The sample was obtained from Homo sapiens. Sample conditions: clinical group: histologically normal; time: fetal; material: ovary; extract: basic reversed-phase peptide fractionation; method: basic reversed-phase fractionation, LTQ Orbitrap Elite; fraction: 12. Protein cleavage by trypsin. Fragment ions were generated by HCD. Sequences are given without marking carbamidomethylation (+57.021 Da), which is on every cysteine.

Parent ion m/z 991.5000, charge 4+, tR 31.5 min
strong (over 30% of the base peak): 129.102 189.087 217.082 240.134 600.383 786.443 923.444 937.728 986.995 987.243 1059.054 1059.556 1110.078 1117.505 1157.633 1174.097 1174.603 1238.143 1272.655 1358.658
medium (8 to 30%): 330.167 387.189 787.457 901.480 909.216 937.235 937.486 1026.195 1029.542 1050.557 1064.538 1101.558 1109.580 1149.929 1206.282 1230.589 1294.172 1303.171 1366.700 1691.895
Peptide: SEIGEKQDTELQEKETPTQVYQKDKQDADRPLSK isolated at M+1
Confidence: fairly high, 90%
Runners-up: none close
Modifications: none | Molecular formula: C167H273N47O64 | Calculated mass: 3960.9552 Da | Matched intensity: 83% | Backbone bonds with an ion: 17 of 33 | Protein: Centrosomal protein of 170 kDa (CEP170, Q5SW79) | Protein positions: 667-700 | Order taken from the database: S1-E2, E5-E10, P17-V20, Y21-K23, A28-D29, R30-K34
Peak annotations: 129.10 [y1-H2O], 189.09 [a2], 217.08 [b2], 330.17 [b3], 387.19 [b4], 600.38 [y5], 786.44 [y7], 901.48 [y8], 923.44 [b16^2+], 937.24 [y32^4+], 937.49 [y32^4+ M+1], 987.00 [p-NH3^4+], 987.24 [p-NH3^4+ M+1], 1029.54 [y9], 1050.56 [y18-NH3^2+], 1059.05 [y18^2+], 1059.56 [y18^2+ M+1], 1109.58 [y19^2+], 1110.08 [y19^2+ M+1], 1117.51 [b10], 1157.63 [y10], 1174.10 [y20^2+], 1174.60 [y20^2+ M+1], 1230.59 [b11], 1238.14 [y21^2+], 1272.66 [y11], 1294.17 [y22-NH3^2+], 1358.66 [b12], 1366.70 [y23^2+], 1691.90 [y14]